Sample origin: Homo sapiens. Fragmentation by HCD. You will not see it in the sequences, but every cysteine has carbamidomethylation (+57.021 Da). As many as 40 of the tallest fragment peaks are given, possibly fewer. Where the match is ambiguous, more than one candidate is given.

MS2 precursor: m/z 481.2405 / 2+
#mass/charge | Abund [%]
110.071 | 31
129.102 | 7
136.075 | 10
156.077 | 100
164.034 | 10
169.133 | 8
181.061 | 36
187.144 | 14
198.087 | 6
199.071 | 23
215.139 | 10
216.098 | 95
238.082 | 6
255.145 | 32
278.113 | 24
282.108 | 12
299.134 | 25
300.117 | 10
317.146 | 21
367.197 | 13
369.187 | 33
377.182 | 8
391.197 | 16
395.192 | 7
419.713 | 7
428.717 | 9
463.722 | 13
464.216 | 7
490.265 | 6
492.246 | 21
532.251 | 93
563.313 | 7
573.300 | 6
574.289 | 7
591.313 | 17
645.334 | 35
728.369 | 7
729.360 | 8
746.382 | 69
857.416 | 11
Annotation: 156.08 (y1 +H), 255.15 (y2 +V), 369.19 (y3 +N), 532.25 (y4 +Y), 645.33 (y5 +I), 746.38 (y6 +T), 216.10 (b2 +SQ), 317.15 (b3 +T), 728.37 (y6-H2O), 729.36 (y6-NH3), 857.42 (y7-NH3), 428.72 (y7-H2O^2), 198.09 (b2-H2O), 199.07 (b2-NH3), 299.13 (b3-H2O), 300.12 (b3-NH3), 187.14 (internal TI-CO), 215.14 (internal TI), 278.11 (internal YN), 377.18 (internal YNV), 391.20 (internal IYN), 490.27 (internal IYNV), 492.25 (internal TIYN), 110.07 (imm H), 136.08 (imm Y)
Sequence: SQTIYNVH (confidence 0.99)
PTMs: none
Calculated monoisotopic mass: 960.4665 Da
Precursor mass error: -0.0 ppm
Explained intensity: 82%
Backbone bonds with an ion: 6 of 7
From protein: F-box/LRR-repeat protein 5 (FBXL5, Q9UKA1)
Species: Homo sapiens
Order taken from the database: S1-Q2